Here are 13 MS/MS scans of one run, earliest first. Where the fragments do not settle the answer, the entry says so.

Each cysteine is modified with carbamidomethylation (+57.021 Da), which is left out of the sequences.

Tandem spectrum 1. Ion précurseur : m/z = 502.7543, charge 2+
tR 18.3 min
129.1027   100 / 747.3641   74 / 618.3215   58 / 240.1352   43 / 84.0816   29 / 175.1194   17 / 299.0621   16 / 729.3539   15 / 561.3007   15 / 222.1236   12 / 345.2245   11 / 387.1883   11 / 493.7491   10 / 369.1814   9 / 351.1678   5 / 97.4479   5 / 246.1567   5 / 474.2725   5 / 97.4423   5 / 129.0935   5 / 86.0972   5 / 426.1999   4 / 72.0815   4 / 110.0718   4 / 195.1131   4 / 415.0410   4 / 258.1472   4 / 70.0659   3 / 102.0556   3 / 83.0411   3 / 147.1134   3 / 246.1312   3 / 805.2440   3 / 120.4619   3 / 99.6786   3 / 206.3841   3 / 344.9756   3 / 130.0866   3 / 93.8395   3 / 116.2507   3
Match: EKEGSEVAR
Certainty: 99%
Matched peaks: {"72.0815": "immonium V", "84.0816": "immonium K-NH3", "102.0556": "a1", "175.1194": "y1", "240.1352": "b2-H2O", "246.1567": "y2", "258.1472": "b2", "345.2245": "y3", "369.1814": "b3-H2O", "387.1883": "b3", "426.1999": "b4-H2O", "474.2725": "y4", "493.7491": "precursor-H2O 2+", "561.3007": "y5", "618.3215": "y6", "729.3539": "y7-H2O", "747.3641": "y7"}

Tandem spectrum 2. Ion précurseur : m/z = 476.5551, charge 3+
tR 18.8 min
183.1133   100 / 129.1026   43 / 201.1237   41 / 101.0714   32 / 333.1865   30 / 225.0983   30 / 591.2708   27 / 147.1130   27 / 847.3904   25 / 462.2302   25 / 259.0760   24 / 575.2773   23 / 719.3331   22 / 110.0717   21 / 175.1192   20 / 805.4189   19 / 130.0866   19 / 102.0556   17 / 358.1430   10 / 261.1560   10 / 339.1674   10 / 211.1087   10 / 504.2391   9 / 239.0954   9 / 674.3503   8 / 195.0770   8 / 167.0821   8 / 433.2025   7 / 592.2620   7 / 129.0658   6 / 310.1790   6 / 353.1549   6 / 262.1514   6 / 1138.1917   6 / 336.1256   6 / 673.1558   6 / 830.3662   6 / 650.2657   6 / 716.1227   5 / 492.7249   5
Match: EVQSHQQEEASR
Certainty: 99%
Matched peaks: {"101.0714": "immonium Q", "102.0556": "a1", "110.0717": "immonium H", "175.1192": "y1", "201.1237": "a2", "211.1087": "b2-H2O", "262.1514": "y2", "333.1865": "y3", "339.1674": "b3-H2O", "353.1549": "int. QSH", "462.2302": "y4", "492.7249": "y8 2+", "591.2708": "y5", "719.3331": "y6", "830.3662": "y7-NH3", "847.3904": "y7"}

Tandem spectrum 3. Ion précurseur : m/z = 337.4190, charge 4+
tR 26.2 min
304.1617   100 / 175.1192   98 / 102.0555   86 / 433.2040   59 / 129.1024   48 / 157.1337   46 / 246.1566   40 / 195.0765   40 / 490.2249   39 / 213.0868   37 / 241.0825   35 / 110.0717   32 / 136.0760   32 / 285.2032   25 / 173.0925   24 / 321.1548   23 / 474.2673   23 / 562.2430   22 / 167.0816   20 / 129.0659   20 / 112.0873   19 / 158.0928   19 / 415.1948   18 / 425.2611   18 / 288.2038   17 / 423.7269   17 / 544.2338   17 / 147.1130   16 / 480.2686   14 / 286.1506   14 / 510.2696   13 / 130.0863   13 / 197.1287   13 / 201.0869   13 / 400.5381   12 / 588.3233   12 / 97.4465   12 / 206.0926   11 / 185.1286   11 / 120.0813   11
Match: EEELRKEEER
Certainty: 99%
Matched peaks: {"102.0555": "a1", "112.0873": "immonium R-NH3", "158.0928": "y1-NH3", "175.1192": "y1", "241.0825": "b2-H2O", "285.2032": "int. RK", "286.1506": "y2-H2O", "304.1617": "y2", "415.1948": "y3-H2O", "423.7269": "y6 2+", "433.2040": "y3", "480.2686": "y7 2+", "544.2338": "y4-H2O", "562.2430": "y4"}

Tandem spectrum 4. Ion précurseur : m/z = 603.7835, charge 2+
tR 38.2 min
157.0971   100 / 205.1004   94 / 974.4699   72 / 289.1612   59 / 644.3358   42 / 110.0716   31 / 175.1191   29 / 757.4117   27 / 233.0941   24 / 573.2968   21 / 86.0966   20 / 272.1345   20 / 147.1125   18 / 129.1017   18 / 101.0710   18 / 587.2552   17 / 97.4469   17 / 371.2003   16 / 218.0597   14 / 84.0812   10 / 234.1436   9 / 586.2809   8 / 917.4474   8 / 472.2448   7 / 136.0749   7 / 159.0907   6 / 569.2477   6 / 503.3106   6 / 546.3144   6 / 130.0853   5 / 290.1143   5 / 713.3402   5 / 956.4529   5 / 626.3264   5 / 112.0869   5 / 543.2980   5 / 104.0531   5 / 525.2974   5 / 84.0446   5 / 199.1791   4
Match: TMGCLATTHSK
Certainty: 99%
Matched peaks: {"84.0812": "immonium K-NH3", "86.0966": "immonium L/I", "104.0531": "immonium M", "110.0716": "immonium H", "129.1017": "y1-H2O", "130.0853": "y1-NH3", "147.1125": "y1", "205.1004": "a2", "218.0597": "int. GC", "233.0941": "b2", "234.1436": "y2", "290.1143": "b3", "371.2003": "y3", "472.2448": "y4", "573.2968": "y5", "626.3264": "y6-H2O", "644.3358": "y6", "757.4117": "y7", "917.4474": "y8", "956.4529": "y9-H2O", "974.4699": "y9"}

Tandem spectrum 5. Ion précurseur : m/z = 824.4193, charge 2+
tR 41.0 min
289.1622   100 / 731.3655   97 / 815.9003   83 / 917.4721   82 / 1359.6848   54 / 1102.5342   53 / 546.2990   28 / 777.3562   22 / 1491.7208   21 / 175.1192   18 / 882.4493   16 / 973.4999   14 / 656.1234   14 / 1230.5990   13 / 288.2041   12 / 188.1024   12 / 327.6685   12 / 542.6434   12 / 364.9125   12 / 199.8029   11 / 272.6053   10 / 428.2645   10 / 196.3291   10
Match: RLASTSDIEEKENR
Certainty: 99%
Matched peaks: {"175.1192": "y1", "289.1622": "y2", "428.2645": "b4", "546.2990": "y4", "731.3655": "b7", "815.9003": "precursor-NH3 2+", "917.4721": "y7", "973.4999": "b9", "1102.5342": "b10", "1359.6848": "b12", "1491.7208": "y13"}

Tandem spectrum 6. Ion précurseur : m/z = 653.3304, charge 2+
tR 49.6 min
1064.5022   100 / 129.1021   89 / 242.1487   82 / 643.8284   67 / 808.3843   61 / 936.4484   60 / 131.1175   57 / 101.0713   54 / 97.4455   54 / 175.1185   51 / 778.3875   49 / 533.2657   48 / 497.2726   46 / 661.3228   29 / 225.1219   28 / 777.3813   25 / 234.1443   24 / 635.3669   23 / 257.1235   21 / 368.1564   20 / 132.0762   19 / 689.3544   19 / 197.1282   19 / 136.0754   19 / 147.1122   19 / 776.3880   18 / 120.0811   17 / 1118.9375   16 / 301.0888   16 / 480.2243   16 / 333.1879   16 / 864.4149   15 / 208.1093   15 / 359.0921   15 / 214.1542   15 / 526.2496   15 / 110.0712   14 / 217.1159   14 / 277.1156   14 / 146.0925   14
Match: LQQQFQAESAR
Certainty: 99%
Matched peaks: {"101.0713": "immonium Q", "120.0811": "immonium F", "175.1185": "y1", "214.1542": "a2", "225.1219": "b2-NH3", "242.1487": "b2", "333.1879": "y3", "533.2657": "y5", "661.3228": "y6", "808.3843": "y7", "936.4484": "y8", "1064.5022": "y9"}

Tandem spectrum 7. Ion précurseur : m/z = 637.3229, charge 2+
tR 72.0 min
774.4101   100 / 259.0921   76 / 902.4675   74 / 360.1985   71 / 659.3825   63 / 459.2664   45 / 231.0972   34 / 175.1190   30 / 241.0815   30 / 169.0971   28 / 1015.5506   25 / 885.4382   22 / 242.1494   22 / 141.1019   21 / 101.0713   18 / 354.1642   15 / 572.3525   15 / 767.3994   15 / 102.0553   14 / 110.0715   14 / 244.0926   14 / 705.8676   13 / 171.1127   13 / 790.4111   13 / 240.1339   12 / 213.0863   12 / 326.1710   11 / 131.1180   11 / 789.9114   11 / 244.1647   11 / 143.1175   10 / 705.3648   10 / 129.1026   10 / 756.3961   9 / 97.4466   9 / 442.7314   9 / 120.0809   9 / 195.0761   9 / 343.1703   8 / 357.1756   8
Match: EEIQDSLVGQR
Certainty: 99%
Matched peaks: {"101.0713": "immonium Q", "102.0553": "a1", "175.1190": "y1", "231.0972": "a2", "241.0815": "b2-H2O", "242.1494": "int. IQ", "244.0926": "int. QD", "259.0921": "b2", "343.1703": "y3-NH3", "354.1642": "b3-H2O", "357.1756": "int. IQD", "360.1985": "y3", "442.7314": "y8-H2O 2+", "459.2664": "y4", "572.3525": "y5", "659.3825": "y6", "756.3961": "y7-H2O", "774.4101": "y7", "885.4382": "y8-NH3", "902.4675": "y8", "1015.5506": "y9"}

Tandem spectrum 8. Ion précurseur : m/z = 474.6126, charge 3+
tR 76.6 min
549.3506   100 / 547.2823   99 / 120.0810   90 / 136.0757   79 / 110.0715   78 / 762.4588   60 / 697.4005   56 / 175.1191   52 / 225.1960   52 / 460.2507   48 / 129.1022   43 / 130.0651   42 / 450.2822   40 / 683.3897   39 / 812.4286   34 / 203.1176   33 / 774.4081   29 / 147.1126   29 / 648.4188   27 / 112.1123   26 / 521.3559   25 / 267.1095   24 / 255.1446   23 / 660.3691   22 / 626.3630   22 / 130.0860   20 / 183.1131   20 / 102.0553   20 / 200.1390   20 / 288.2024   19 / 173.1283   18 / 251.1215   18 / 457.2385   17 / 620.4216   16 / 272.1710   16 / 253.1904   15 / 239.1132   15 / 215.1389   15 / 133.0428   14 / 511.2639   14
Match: RPPVVVNLSTSPR
Certainty: 99%
Matched peaks: {"175.1191": "y1", "255.1446": "y2-NH3", "272.1710": "y2", "450.2822": "b4", "460.2507": "y4", "521.3559": "a5", "547.2823": "y5", "549.3506": "b5", "620.4216": "a6", "648.4188": "b6", "660.3691": "y6", "762.4588": "b7", "774.4081": "y7"}

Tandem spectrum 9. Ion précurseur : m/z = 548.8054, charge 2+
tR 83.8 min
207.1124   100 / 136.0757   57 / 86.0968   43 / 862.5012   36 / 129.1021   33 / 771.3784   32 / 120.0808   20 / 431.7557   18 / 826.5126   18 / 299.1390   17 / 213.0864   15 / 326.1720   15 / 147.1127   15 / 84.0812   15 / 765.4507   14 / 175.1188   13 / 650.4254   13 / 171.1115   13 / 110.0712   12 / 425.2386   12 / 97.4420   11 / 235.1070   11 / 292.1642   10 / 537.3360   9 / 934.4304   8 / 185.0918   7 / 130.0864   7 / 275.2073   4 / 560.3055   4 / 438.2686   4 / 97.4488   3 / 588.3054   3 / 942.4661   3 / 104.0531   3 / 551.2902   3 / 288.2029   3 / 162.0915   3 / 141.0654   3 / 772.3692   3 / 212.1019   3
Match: SFPDIVYKK
Certainty: 99%
Matched peaks: {"84.0812": "immonium K-NH3", "86.0968": "immonium L/I", "120.0808": "immonium F", "129.1021": "y1-H2O", "130.0864": "y1-NH3", "136.0757": "immonium Y", "147.1127": "y1", "185.0918": "int. PD-CO", "207.1124": "a2", "213.0864": "int. PD", "235.1070": "b2", "275.2073": "y2", "292.1642": "int. YK", "326.1720": "int. PDI", "425.2386": "int. PDIV", "431.7557": "y7 2+", "438.2686": "y3", "537.3360": "y4", "588.3054": "int. PDIVY", "650.4254": "y5", "765.4507": "y6", "862.5012": "y7"}

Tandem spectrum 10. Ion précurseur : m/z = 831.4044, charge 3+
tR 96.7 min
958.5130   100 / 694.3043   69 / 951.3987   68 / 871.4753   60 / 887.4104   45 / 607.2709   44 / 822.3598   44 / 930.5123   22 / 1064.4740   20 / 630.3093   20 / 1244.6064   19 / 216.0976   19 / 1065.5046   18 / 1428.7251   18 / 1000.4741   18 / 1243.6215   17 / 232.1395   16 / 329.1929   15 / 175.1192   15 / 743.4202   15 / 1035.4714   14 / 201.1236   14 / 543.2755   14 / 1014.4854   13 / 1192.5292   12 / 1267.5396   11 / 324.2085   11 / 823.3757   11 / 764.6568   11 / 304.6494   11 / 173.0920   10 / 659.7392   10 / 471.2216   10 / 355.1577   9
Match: TARPFGIQSPGTSQIEQSPM(+15.99)MGR
Certainty: 55%
Next best: TARPFGIQSPGTSQIEQSPMM(+15.99)GR - 40%
These differ only in where the modification sits.
Matched peaks, taking the likeliest candidate: {"173.0920": "b2", "175.1192": "y1", "216.0976": "int. QS", "232.1395": "y2", "329.1929": "b3", "471.2216": "int. PGTSQ", "607.2709": "y5", "694.3043": "y6", "743.4202": "b7", "822.3598": "y7", "871.4753": "b8", "930.5123": "a9", "951.3987": "y8", "958.5130": "b9", "1064.4740": "y9", "1065.5046": "b20 2+", "1192.5292": "y10", "1428.7251": "b14"}

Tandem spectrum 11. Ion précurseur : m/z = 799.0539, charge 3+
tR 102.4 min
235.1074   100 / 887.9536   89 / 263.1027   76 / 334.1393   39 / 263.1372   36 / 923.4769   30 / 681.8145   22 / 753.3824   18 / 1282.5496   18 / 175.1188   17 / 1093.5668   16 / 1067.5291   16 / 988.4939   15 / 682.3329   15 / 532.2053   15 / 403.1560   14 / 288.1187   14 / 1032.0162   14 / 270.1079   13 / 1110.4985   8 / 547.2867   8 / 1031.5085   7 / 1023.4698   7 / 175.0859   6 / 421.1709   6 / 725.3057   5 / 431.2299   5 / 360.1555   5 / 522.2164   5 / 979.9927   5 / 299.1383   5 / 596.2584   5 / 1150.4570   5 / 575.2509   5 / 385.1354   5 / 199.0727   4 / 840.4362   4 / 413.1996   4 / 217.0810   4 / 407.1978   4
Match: DFASEAPTAPLSDACPLSPHRR
Certainty: 90%
Matched peaks: {"175.1188": "y1", "199.0727": "int. SE-H2O", "217.0810": "int. SE", "235.1074": "a2", "263.1027": "b2", "270.1079": "int. ASE-H2O", "288.1187": "int. ASE", "334.1393": "b3", "403.1560": "b4-H2O", "413.1996": "int. PLSD", "421.1709": "b4", "532.2053": "b5-H2O", "547.2867": "y9 2+", "753.3824": "y13 2+", "887.9536": "y16 2+", "923.4769": "y17 2+", "1031.5085": "y19 2+", "1032.0162": "y19 2+ iso1", "1093.5668": "y9"}

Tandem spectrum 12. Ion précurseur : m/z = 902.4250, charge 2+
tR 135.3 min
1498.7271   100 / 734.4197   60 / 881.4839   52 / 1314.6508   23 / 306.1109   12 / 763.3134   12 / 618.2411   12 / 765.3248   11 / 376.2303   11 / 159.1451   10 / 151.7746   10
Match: SAM(+15.99)PSSSCVFPTFTLR
Certainty: 90%
Matched peaks: {"306.1109": "b3", "734.4197": "y6", "881.4839": "y7", "1314.6508": "y11", "1498.7271": "y13"}

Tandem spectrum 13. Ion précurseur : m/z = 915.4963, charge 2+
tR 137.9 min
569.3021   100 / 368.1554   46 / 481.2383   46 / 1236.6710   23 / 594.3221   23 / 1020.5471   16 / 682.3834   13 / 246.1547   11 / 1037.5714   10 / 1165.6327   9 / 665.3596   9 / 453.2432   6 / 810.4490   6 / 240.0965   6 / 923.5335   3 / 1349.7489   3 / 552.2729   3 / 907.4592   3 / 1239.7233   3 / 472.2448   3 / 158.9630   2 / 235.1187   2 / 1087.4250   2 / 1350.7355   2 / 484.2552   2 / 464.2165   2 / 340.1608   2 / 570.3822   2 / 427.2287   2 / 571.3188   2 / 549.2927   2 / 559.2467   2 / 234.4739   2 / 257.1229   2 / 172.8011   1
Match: (-17.03)-QQQLLAQNLQLPPEAR
Certainty: 99%
Matched peaks: {"240.0965": "b2", "246.1547": "y2", "257.1229": "int. QQ", "340.1608": "a3", "368.1554": "b3", "427.2287": "int. LAQN", "453.2432": "a4", "464.2165": "b4-NH3", "472.2448": "y4", "481.2383": "b4", "552.2729": "y5-NH3", "569.3021": "y5", "594.3221": "b5", "665.3596": "b6", "682.3834": "y6", "810.4490": "y7", "907.4592": "b8", "923.5335": "y8", "1020.5471": "b9", "1037.5714": "y9", "1165.6327": "y10", "1236.6710": "y11", "1349.7489": "y12"}

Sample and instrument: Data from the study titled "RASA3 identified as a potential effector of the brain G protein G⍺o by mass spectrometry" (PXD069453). Sampled organism(s): Mus musculus. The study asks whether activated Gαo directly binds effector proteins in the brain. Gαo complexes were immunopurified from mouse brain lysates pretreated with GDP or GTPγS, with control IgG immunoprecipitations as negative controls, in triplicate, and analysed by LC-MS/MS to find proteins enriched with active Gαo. Sample conditions: material: whole brain lysate immunoprecipitate; treatment: control IgG IP; extract: gel plug in-gel tryptic digest. The proteins had been digested by trypsin. Fragmentation: HCD; instrument: Q Exactive Plus.